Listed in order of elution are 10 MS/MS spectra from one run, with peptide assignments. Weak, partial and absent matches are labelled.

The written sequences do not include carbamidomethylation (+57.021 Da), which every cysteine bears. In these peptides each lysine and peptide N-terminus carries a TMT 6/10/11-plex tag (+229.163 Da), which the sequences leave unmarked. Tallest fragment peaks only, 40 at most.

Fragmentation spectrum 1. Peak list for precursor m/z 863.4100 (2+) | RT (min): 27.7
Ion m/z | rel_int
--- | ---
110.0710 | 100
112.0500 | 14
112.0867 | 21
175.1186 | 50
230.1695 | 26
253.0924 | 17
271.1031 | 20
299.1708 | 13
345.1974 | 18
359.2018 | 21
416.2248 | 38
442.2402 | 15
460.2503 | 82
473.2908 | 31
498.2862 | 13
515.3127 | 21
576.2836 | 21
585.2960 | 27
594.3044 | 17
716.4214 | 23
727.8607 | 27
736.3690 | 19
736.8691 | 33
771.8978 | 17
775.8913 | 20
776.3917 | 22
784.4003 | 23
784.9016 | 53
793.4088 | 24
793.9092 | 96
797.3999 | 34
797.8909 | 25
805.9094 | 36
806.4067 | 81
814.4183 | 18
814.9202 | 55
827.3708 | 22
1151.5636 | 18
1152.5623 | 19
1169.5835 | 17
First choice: ERPS(ph)SREDTPSR
Confidence: very low
Other candidates: ERPSS(ph)REDTPSR [very low]; ERPSSREDT(ph)PSR [very low]
The site of the modification is ambiguous.
Precursor neutral mass: 1724.805 Da
Labelled peaks, taking the likeliest candidate:
175.1186 y1
359.2018 y3
460.2503 y4
515.3127 b2
442.2402 y4-H2O
498.2862 b2-NH3
814.4183 parent-H3PO4++
112.0867 immonium R-NH3
230.1695 whole tag

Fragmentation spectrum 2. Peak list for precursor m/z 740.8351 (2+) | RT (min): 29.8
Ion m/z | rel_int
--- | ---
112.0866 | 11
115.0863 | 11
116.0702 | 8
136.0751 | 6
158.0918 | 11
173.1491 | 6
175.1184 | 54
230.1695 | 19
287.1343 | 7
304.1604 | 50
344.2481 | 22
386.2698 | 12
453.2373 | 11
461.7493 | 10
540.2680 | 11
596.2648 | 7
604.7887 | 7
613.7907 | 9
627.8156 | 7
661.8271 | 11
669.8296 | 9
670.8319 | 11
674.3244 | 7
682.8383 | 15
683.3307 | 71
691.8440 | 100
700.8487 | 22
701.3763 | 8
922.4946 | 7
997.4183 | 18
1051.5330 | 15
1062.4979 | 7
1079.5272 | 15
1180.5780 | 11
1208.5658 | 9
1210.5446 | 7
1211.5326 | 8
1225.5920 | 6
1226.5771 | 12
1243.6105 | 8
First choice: RSSTGS(ph)YEER
Confidence: low
Other candidates: RS(ph)STGSYEER [very low]; RSS(ph)TGSYEER [very low]; RSST(ph)GSYEER [very low]
The site of the modification is ambiguous.
Precursor neutral mass: 1479.656 Da
Labelled peaks, taking the likeliest candidate:
175.1184 y1
304.1604 y2
596.2648 y4
386.2698 b1
158.0918 y1-NH3
287.1343 y2-NH3
997.4183 y9-H3PO4
701.3763 b5-NH3
1079.5272 b8-H3PO4
540.2680 b8-H3PO4++
1208.5658 b9-H3PO4
604.7887 b9-H3PO4++
691.8440 parent-H3PO4++
112.0866 immonium R-NH3
136.0751 immonium Y
230.1695 whole tag

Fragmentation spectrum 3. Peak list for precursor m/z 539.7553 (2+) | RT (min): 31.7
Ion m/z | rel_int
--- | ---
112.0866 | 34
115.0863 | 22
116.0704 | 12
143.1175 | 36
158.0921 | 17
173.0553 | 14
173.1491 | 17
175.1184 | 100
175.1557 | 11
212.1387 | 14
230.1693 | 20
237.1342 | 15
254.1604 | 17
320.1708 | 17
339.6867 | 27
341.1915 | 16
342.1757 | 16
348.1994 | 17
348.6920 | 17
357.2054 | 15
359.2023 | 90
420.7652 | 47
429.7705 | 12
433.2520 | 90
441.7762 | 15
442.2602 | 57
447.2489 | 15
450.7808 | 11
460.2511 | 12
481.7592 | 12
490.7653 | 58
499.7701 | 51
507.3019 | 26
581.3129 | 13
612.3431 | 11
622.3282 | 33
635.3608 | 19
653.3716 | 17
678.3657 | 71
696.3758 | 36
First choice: none found
Precursor neutral mass: 1077.496 Da

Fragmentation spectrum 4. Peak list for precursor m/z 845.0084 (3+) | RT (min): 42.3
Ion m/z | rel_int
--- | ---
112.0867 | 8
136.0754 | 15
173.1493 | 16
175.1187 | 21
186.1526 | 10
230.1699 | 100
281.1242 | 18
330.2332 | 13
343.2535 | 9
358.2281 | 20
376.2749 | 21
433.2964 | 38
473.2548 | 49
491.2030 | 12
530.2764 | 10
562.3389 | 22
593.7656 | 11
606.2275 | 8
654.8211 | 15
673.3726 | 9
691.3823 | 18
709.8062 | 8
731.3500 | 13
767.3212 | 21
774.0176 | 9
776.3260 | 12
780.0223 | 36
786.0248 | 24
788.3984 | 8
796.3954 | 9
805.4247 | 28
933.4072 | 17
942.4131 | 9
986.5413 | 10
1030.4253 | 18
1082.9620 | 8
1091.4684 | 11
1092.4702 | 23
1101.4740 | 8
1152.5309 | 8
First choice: QNGS(ph)NDSDRYS(ph)DNEEGK
Confidence: very low
Other candidates: QNGSNDS(ph)DRYS(ph)DNEEGK [very low]; QNGS(ph)NDS(ph)DRYSDNEEGK [very low]
The site of the modification is ambiguous.
Precursor neutral mass: 2532.003 Da
Labelled peaks, taking the likeliest candidate:
376.2749 y1
433.2964 y2
562.3389 y3
691.3823 y4
805.4247 y5
358.2281 b1
673.3726 y4-H2O
788.3984 y5-NH3
1152.5309 y8-H3PO4
654.8211 y9-H3PO4++
330.2332 a1
112.0867 immonium R-NH3
136.0754 immonium Y
230.1699 whole tag

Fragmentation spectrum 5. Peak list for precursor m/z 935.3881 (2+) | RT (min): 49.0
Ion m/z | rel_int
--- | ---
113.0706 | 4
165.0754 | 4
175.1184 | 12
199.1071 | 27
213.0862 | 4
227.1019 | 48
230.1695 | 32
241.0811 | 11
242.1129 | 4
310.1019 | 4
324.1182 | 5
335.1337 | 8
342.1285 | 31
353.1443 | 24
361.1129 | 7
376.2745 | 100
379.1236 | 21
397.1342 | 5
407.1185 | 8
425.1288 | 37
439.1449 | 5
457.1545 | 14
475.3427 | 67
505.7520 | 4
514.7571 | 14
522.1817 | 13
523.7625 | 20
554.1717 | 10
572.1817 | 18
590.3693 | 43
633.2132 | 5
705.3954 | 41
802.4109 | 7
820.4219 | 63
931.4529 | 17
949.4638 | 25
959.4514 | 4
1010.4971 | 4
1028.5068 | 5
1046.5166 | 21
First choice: no peptide assigned
Precursor neutral mass: 1868.762 Da

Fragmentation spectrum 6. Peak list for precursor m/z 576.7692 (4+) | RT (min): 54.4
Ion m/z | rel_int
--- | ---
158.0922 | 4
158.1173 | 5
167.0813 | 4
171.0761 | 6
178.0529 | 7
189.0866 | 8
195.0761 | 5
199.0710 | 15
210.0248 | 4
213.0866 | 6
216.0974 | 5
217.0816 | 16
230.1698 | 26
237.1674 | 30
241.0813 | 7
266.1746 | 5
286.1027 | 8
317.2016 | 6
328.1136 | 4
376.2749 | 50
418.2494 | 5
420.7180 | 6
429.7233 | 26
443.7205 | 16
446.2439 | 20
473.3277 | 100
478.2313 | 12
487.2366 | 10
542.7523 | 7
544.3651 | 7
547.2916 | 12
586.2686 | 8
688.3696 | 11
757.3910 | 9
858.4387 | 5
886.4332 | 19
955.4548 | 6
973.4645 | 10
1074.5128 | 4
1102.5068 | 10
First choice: SEEIS(ph)ESESEETNAPK
Confidence: high
PTMs: phosphorylation on S5; Precursor error: +0.8 ppm; Explained intensity: 69%; Bonds covered: 6 of 15; Precursor neutral mass: 2303.048 Da
Labelled peaks:
376.2749 y1
473.3277 y2
237.1674 y2++
544.3651 y3
317.2016 b1
446.2439 b2
688.3696 b4
757.3910 b5-H3PO4
886.4332 b6-H3PO4
973.4645 b7-H3PO4
1102.5068 b8-H3PO4
418.2494 a2
547.2916 a3
189.0866 int(ES-CO)
199.0710 int(ES-H2O)
216.0974 int(TN)
217.0816 int(ES)
230.1698 whole tag

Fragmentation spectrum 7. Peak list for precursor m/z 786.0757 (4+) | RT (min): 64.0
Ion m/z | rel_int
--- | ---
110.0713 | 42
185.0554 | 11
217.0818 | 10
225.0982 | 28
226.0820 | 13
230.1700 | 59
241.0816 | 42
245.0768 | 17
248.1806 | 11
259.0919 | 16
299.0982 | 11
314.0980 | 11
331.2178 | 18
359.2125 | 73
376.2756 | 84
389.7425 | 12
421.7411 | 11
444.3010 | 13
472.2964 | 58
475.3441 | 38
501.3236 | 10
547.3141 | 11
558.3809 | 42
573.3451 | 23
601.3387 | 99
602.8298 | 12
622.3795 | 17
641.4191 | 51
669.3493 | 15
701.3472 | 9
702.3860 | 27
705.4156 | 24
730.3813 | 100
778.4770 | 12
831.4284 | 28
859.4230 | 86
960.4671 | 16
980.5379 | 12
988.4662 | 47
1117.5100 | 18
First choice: ELEEEEENS(ph)DEDELDSHT(ph)M(ox)VK
Confidence: moderate
Other candidates: ELEEEEENSDEDELDS(ph)HT(ph)M(ox)VK [very low]
The site of the modification is ambiguous.
Precursor neutral mass: 3140.274 Da
Labelled peaks, taking the likeliest candidate:
376.2756 y1
475.3441 y2
622.3795 y3
359.2125 b1
472.2964 b2
601.3387 b3
730.3813 b4
859.4230 b5
988.4662 b6
1117.5100 b7
558.3809 y3-CH4SO
705.4156 y4-H3PO4
421.7411 y5-H3PO4++
701.3472 y10-H3PO4++
331.2178 a1
444.3010 a2
573.3451 a3
702.3860 a4
831.4284 a5
960.4671 a6
217.0818 int(DE-CO)
225.0982 int(SH)
241.0816 int(EE-H2O)
245.0768 int(DE)
259.0919 int(EE)
110.0713 immonium H
230.1700 whole tag

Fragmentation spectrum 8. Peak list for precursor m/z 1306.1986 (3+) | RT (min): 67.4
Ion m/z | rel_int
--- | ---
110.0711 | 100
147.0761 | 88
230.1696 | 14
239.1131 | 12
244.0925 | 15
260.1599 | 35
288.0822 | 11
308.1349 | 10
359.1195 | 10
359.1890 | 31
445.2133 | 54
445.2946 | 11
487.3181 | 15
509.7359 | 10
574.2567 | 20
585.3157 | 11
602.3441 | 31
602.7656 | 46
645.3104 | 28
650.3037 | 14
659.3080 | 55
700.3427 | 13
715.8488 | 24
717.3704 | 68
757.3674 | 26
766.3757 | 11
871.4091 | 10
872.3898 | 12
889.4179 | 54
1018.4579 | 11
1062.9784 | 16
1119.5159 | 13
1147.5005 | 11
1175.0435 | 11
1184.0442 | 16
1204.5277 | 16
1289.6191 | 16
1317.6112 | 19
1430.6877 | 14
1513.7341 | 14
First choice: TRDDGDEEGLLT(ph)HSEEELEHS(ph)QDTDADDGALQ
Confidence: very low
Other candidates: TRDDGDEEGLLT(ph)HSEEELEHSQDT(ph)DADDGALQ [very low]; TRDDGDEEGLLTHS(ph)EEELEHS(ph)QDTDADDGALQ [very low]; TRDDGDEEGLLTHS(ph)EEELEHSQDT(ph)DADDGALQ [very low]
The site of the modification is ambiguous.
Precursor neutral mass: 3915.574 Da
Labelled peaks, taking the likeliest candidate:
147.0761 y1
260.1599 y2
487.3181 b2
602.3441 b3
717.3704 b4
359.1890 b4++
889.4179 b6
445.2133 b6++
1018.4579 b7
509.7359 b7++
1147.5005 b8
574.2567 b8++
1204.5277 b9
602.7656 b9++
1317.6112 b10
659.3080 b10++
1430.6877 b11
715.8488 b11++
585.3157 b3-NH3
700.3427 b4-NH3
757.3674 b5-NH3
871.4091 b6-H2O
872.3898 b6-NH3
650.3037 b10-H2O++
1513.7341 b12-H3PO4
1062.9784 b17-H3PO4++
1119.5159 b18-H3PO4++
1184.0442 b19-H3PO4++
1289.6191 a10
244.0925 int(QD)
288.0822 int(DDG)
359.1195 int(ADDG)
110.0711 immonium H
230.1696 whole tag

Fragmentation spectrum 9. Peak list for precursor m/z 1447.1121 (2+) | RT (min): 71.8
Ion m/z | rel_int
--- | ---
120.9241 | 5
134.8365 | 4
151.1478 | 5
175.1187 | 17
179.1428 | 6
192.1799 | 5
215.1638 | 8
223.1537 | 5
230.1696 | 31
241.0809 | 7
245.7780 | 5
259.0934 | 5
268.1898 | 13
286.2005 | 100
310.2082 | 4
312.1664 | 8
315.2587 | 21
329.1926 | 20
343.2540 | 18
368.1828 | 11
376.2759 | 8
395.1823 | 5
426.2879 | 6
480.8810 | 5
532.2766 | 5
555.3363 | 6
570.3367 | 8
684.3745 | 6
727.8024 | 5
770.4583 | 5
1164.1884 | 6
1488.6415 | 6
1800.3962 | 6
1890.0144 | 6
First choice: IM(ox)EETS(ph)GM(ox)EEEEEEESIAAVPGR
Confidence: very low
Other candidates: IM(ox)EET(ph)SGM(ox)EEEEEEESIAAVPGR [very low]; IM(ox)EETSGM(ox)EEEEEEES(ph)IAAVPGR [very low]
The site of the modification is ambiguous.
Precursor neutral mass: 2892.210 Da
Labelled peaks, taking the likeliest candidate:
175.1187 y1
329.1926 y3
570.3367 y6
770.4583 y8
343.2540 b1
312.1664 y3-NH3
426.2879 b2-CH4SO
555.3363 b3-CH4SO
684.3745 b4-CH4SO
315.2587 a1
230.1696 whole tag

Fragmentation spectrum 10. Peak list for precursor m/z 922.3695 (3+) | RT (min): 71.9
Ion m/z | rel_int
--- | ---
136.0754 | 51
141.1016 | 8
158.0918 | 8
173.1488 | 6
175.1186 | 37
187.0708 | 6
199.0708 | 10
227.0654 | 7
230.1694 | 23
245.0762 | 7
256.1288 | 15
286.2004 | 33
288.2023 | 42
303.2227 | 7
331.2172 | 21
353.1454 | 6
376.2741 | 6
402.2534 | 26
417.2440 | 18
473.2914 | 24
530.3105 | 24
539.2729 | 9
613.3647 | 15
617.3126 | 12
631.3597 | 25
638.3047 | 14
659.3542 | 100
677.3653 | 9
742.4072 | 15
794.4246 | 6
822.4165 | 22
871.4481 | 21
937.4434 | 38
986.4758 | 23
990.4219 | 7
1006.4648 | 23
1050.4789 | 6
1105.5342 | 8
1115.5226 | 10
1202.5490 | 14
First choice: TAAGEYDS(ph)VSES(ph)EDEEM(ox)LEIR
Confidence: low
Other candidates: TAAGEYDSVS(ph)ES(ph)EDEEM(ox)LEIR [very low]; TAAGEYDS(ph)VS(ph)ESEDEEM(ox)LEIR [very low]
The site of the modification is ambiguous.
Precursor neutral mass: 2764.087 Da
Labelled peaks, taking the likeliest candidate:
175.1186 y1
288.2023 y2
417.2440 y3
677.3653 y5
1050.4789 y8
331.2172 b1
402.2534 b2
473.2914 b3
530.3105 b4
659.3542 b5
822.4165 b6
937.4434 b7
158.0918 y1-NH3
613.3647 y5-CH4SO
742.4072 y6-CH4SO
871.4481 y7-CH4SO
986.4758 y8-CH4SO
1115.5226 y9-CH4SO
1006.4648 b8-H3PO4
1105.5342 b9-H3PO4
303.2227 a1
631.3597 a5
794.4246 a6
187.0708 int(GE)
227.0654 int(ED-H2O)
245.0762 int(ED)
136.0754 immonium Y
230.1694 whole tag

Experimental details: Material from Homo sapiens was analysed. Phosphoproteomics of three human biliary tract cancer cell lines treated briefly with the LAT1 inhibitor JPH203 versus untreated controls. Cells were treated for 15 or 30 minutes to find immediate phosphorylation signaling changes. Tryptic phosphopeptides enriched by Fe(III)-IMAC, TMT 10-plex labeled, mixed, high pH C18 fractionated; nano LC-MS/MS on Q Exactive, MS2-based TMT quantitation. Conditions of this sample: material: biliary tract cancer cells; strain: KKU-100; time: 15 min; extract: Fe(III)-IMAC phosphopeptide enrichment. The sample was digested using trypsin. Spectra from Q Exactive.